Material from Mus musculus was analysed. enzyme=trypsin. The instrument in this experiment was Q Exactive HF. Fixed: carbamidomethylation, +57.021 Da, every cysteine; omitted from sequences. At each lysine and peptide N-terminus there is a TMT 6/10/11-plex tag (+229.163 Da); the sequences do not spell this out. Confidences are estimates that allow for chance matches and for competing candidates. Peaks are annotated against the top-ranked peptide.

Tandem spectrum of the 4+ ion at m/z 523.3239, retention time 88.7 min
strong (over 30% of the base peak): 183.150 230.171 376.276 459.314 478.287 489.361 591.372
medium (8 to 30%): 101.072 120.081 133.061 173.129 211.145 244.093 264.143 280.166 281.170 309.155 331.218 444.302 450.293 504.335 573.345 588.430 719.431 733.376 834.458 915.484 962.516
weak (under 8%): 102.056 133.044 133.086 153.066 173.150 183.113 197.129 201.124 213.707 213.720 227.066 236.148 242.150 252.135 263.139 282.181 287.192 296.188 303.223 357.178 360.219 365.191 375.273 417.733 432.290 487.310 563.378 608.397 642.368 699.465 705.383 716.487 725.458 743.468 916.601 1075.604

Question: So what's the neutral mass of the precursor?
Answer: 2089.266 Da = 4 × (m/z − 1.00728).

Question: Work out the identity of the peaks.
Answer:
y_1: 376.28
y_2: 489.36
b_2: 478.29
whole tag: 230.17
b_3: 591.37
Q immonium: 101.07
int. QD: 244.09
y_3: 588.43
b_1: 331.22
b_5: 834.46
b_4: 719.43
b_6: 962.52
int. SL-28: 173.13
a_2: 450.29
F immonium: 120.08
a_3: 563.38
int. LQ: 242.15
y_4-17: 699.47
y_6: 916.60
b_7: 1075.60
int. SL-18: 183.11
y_4: 716.49
int. LQD: 357.18
a_1: 303.22
int. SL: 201.12

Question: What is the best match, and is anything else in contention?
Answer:
* TFLQDQLVSLQVLK (prob. 99%)

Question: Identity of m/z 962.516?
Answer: Ion b_6 is the peak at m/z 962.516: the first 6 residues (TFLQDQ), charge 1+.

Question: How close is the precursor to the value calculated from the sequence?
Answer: The calculated m/z comes out at 523.3211, for an error of +5.4 ppm.

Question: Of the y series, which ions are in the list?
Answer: y1, y2, y3, y4 and y6.

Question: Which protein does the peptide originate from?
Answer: Titin (Ttn, A2ASS6), residues 5329 to 5342.